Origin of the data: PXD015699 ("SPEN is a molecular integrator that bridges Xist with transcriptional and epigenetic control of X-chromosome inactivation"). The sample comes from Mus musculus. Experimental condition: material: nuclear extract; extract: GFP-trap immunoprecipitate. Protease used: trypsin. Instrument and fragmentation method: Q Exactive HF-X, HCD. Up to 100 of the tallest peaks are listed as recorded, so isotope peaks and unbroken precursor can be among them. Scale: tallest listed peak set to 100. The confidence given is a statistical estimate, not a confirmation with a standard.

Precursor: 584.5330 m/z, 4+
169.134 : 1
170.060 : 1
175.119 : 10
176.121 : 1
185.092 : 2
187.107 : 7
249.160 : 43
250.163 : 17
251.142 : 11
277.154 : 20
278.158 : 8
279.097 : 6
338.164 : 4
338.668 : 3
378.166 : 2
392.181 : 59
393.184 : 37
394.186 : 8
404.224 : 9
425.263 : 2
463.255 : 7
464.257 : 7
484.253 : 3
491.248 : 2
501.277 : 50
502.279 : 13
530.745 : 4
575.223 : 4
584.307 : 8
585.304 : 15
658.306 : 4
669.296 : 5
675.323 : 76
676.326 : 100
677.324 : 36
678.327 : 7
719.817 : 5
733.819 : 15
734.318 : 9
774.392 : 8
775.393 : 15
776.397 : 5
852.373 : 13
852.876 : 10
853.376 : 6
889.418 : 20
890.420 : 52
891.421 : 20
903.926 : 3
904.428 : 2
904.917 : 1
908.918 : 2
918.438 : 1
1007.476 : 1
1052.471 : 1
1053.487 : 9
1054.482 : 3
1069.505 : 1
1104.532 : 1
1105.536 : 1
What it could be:
* MGDRDLRTDYNEPGTIPSAAR (confidence 0.90)
Calculated monoisotopic mass: 2334.1023 Da
Precursor mass error: +0.3 ppm
Protein: Msx2-interacting protein (Spen, Q62504)
Location: 69-89
Protein's organism: Mus musculus
Peak labels: y5 at 501.277 | b12(2+) at 733.819 | y5 iso1 at 502.279 | b15-H2O(2+) at 852.373 | y5(2+) at 251.142 | y1 at 175.119 | b15-H2O(2+) iso1 at 852.876 | b12(2+) iso1 at 734.318 | y4 at 404.224 | b15-H2O(2+) iso2 at 853.376 | b11(2+) at 669.296 | b5 at 575.223 | b9(2+) at 530.745 | y5-NH3 at 484.253 | y10-NH3(2+) at 491.248 | b16-H2O(2+) at 908.918 | y1 iso1 at 176.121
Likely interfering peptide: LYDVPANSMR (2+), giving b2 at 277.154 | b3 at 392.181 | y6 at 675.323 | y7 at 774.392 | y8 at 889.418